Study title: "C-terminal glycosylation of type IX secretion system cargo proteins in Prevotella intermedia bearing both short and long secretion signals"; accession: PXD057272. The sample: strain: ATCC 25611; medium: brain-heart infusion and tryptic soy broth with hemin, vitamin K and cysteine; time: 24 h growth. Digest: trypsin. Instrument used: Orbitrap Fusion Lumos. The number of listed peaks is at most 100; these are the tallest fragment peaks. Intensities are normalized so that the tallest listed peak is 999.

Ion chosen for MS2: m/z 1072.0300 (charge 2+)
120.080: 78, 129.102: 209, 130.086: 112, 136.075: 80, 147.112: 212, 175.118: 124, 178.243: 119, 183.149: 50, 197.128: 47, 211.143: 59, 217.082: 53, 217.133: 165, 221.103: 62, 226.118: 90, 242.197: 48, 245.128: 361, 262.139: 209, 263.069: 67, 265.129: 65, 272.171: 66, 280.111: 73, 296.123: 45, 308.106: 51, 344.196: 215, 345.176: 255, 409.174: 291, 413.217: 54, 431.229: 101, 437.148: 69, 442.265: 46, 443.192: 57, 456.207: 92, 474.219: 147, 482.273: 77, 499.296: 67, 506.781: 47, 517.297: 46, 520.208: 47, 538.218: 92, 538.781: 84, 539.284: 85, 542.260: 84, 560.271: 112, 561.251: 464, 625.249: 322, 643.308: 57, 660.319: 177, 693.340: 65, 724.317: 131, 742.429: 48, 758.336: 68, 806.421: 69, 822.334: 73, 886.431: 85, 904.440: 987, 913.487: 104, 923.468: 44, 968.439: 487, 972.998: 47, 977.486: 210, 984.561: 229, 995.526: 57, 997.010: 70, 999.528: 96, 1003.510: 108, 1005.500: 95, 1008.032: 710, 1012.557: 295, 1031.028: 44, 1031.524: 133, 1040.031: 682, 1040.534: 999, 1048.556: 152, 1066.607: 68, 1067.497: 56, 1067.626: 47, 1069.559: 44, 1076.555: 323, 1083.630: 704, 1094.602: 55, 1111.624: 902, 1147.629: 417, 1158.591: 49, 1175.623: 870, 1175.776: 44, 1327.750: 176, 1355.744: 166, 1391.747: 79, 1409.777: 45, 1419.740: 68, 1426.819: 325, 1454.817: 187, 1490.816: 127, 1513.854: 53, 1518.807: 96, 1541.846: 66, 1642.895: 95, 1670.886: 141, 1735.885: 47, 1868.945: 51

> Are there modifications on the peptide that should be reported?
Yes, the peptide bears oxidation on M3 and oxidation on M16.

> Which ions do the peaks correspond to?
147.11 → y1
262.14 → y2
409.17 → y3
538.22 → y4
625.25 → y5
724.32 → y6
968.44 → y8
1067.50 → y9
693.34 → b5
806.42 → b6
977.49 → b8
1076.56 → b9
538.78 → b9++
1175.62 → b10
1419.74 → b12
1518.81 → b13
129.10 → y1-H2O
130.09 → y1-NH3
345.18 → y3-CH4SO
474.22 → y4-CH4SO
520.21 → y4-H2O
561.25 → y5-CH4SO
904.44 → y8-CH4SO
1003.51 → y9-CH4SO
660.32 → y12-H2O++
482.27 → b4-CH4SO
742.43 → b6-CH4SO
913.49 → b8-CH4SO
1012.56 → b9-CH4SO
1111.62 → b10-CH4SO
1158.59 → b10-NH3
1355.74 → b12-CH4SO
1454.82 → b13-CH4SO
1541.85 → b14-CH4SO
1670.89 → b15-CH4SO
242.20 → a2
1048.56 → a9
1147.63 → a10
1391.75 → a12
1490.82 → a13
1040.03 → prec-CH4SO++
344.20 → int(VPF)
431.23 → int(PFVS)
560.27 → int(PFVSE)
120.08 → immonium F
539.28 → b9++ isotope
1040.53 → prec-CH4SO++ isotope

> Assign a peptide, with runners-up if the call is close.
RLM[Oxidation]EFLGNVVPFVSEM[Oxidation]DK, 0.99